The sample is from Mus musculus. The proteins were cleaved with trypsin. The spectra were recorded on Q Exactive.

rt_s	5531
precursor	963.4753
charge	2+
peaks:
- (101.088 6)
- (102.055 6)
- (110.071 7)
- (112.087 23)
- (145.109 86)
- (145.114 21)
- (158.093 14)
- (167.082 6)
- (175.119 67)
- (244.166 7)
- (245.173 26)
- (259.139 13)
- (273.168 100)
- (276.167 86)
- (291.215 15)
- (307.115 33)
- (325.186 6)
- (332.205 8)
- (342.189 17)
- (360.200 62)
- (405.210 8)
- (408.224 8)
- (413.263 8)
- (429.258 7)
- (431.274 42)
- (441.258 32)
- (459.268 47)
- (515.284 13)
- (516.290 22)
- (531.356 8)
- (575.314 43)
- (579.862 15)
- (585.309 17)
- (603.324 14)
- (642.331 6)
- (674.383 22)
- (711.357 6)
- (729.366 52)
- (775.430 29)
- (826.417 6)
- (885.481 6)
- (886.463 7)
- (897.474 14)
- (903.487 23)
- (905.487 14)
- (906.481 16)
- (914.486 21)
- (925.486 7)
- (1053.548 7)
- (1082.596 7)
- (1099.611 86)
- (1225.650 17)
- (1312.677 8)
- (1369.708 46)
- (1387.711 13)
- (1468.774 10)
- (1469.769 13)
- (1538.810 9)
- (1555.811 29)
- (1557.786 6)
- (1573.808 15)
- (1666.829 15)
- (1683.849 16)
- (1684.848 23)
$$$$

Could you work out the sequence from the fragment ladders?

Neutral precursor mass: 1924.936 Da, from m/z 963.4753 at charge 2+.

We read the y series from the C-terminus, starting from water plus a proton (19.018):
y1 175.119: +156.101 = R
y2 276.167: +101.048 = T
y3 405.210: +129.043 = E
y5 575.314: +170.104 = a gap, perhaps A + V, or G + L/I
y6 674.383: +99.069 = V
y7 775.430: +101.047 = T
y8 903.487: +128.057 = Q
y10 1099.611: +196.124 = a gap, perhaps P + V
Interval from the last y ion to the full peptide (MH+): 826.33 = unidentified residues

b ladder (N-terminus first), start = proton (1.007):
b1 273.168: +272.161 = Q with the terminal +144.10
b2 360.200: +87.032 = S
b3 459.268: +99.068 = V
b4 516.290: +57.022 = G
b5 603.324: +87.034 = S

Between the cleavages of b 603.324 and y 1099.611, by the precursor mass: 224.02 = unidentified residues

The steps fix [iTRAQ4plex]-QSVGS[224.02 Da][196.124 Da]QTV[170.104 Da]ETR, where a mass stands for residues that they leave open.

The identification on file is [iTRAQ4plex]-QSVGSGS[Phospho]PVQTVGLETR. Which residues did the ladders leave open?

GS[Phospho] accounts for the 224.02 gap (calc. 224.020).
PV accounts for the 196.124 gap (calc. 196.121).
GL accounts for the 170.104 gap (calc. 170.106).
Total: 1924.938 Da calculated, 1924.936 Da from the precursor.

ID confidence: 0.99
Annotation: {"273.168": "b1", "276.167": "y2", "145.109": "whole tag", "1099.611": "y10", "175.119": "y1", "360.200": "b2", "729.366": "b7-H3PO4", "459.268": "b3", "1369.708": "y14-H3PO4", "575.314": "y5", "431.274": "a3", "441.258": "b3-H2O", "1555.811": "y16-H3PO4", "775.430": "y7", "245.173": "a1", "112.087": "imm(R-NH3)", "903.487": "y8", "516.290": "b4", "674.383": "y6", "914.486": "prec-H3PO4++", "585.309": "b5-H2O", "1225.650": "y12-H3PO4", "342.189": "b2-H2O", "158.093": "y1-NH3", "603.324": "b5", "259.139": "y2-NH3", "1469.769": "y15-H3PO4 iso1", "1468.774": "y15-H3PO4", "332.205": "a2", "405.210": "y3", "1312.677": "y13-H3PO4", "886.463": "y8-NH3", "925.486": "b9-H3PO4", "1053.548": "b10-H3PO4", "642.331": "b6-H2O", "325.186": "internal PVQ", "826.417": "b8-H3PO4", "885.481": "y8-H2O", "102.055": "imm(E)"}